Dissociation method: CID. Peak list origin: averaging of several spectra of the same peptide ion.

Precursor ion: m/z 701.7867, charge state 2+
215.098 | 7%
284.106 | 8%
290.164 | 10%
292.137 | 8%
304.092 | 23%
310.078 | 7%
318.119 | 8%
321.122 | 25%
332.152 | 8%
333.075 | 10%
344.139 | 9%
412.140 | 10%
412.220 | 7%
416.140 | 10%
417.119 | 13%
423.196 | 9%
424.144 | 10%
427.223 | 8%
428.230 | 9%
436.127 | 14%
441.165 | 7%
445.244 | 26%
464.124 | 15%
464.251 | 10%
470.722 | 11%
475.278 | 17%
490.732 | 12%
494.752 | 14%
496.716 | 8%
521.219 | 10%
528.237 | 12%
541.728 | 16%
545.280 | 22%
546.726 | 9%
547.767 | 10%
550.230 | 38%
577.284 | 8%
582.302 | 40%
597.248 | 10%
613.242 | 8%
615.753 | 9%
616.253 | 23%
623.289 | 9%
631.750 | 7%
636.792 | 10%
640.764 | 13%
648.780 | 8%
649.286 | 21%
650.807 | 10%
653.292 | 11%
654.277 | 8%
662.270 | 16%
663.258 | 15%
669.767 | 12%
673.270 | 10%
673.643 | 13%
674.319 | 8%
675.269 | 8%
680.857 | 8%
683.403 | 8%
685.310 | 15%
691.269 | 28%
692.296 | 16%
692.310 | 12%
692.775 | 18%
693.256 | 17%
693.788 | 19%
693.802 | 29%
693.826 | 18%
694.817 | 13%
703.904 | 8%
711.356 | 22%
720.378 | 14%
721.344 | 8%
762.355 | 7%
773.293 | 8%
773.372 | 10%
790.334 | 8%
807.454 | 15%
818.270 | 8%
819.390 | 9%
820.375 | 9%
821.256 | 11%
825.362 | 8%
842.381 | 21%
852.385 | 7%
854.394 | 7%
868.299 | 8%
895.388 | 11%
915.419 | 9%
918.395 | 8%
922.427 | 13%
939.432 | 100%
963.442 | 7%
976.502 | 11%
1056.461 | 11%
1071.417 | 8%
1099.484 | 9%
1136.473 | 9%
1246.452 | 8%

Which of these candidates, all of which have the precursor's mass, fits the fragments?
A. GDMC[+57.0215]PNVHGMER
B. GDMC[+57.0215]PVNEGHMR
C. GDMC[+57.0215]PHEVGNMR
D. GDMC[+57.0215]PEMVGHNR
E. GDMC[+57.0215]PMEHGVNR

Option: E; peptide: GDMC[+57.0215]PMEHGVNR. Matched b and y ions stand at 8 for A, 8 for B, 8 for C, 10 for D and 12 for E.

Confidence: 99%
Assignments: y8 (939.432), y5 (582.302), y9^2 (550.230), y4 (445.244), b3 (304.092), y6 (711.356), y7 (842.381), precursor-H2O^2 (692.775), precursor-NH3^2 (693.256), y9-NH3^2 (541.728), b4 (464.124), a4 (436.127), y8-NH3 (922.427), b7 (821.256), y11^2 (673.270), EHGV internal (423.196), y10^2 (615.753), y9 (1099.484), y4-NH3 (428.230), y7-NH3 (825.362)